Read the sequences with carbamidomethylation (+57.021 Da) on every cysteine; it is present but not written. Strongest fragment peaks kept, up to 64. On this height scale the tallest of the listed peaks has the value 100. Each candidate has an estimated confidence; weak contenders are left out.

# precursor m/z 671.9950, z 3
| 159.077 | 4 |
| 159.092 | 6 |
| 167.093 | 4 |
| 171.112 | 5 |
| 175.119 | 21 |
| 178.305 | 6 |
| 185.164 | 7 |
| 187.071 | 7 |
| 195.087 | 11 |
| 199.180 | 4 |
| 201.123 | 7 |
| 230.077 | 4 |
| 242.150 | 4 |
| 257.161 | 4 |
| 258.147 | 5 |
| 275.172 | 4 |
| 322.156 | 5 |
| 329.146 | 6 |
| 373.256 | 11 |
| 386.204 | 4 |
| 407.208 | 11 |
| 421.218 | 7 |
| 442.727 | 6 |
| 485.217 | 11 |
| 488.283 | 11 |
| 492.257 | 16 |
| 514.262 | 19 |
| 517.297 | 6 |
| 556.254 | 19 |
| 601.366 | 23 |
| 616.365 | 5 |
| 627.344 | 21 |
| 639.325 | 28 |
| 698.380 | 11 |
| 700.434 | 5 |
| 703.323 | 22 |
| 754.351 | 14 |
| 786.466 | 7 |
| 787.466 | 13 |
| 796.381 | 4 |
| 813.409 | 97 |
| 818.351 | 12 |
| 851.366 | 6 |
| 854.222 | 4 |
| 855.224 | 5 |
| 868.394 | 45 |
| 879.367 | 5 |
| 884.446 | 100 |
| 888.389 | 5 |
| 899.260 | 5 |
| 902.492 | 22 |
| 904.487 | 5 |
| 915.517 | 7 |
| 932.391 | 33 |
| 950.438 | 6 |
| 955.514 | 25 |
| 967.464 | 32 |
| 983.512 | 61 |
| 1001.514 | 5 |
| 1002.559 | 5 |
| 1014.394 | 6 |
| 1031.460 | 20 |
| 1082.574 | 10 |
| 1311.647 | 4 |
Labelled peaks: {"y1": 175.119, "y2": 322.156, "y3": 485.217, "y4": 556.254, "y5": 703.323, "y6": 818.351, "y7": 932.391, "y8": 1031.460, "b4": 514.262, "b5": 627.344, "b6": 698.380, "b7": 813.409, "b7^2+": 407.208, "b8": 884.446, "b8^2+": 442.727, "b9": 983.512, "b9^2+": 492.257, "b10": 1082.574, "b12": 1311.647, "y3-CH4SO": 421.218, "y5-CH4SO": 639.325, "y6-CH4SO": 754.351, "y7-CH4SO": 868.394, "y8-CH4SO": 967.464, "b7-NH3": 796.381, "a9": 955.514, "internal AD-CO": 159.077, "internal AV": 171.112, "internal AD": 187.071, "internal ND": 230.077, "internal VND": 329.146}
Shortlist:
1. RLEDLADAVVNDFAYM(+15.99)R (99%)
Modifications: oxidation on M16
Elemental formula: C87H136N24O29S
Calculated mass: 2012.9626 Da
Explained intensity: 75%
Bonds covered: 13 of 16
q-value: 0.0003
Precursor neutral mass: 2012.963 Da
Order taken from the database: R1-D4

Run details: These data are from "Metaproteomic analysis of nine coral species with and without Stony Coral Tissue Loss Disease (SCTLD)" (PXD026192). Conditions of this sample: organism: Dichocoenia stokesii; material: coral nubbin (tissue with skeleton). Enzymatic digestion was performed using trypsin. Acquisition was done on Orbitrap Fusion Lumos.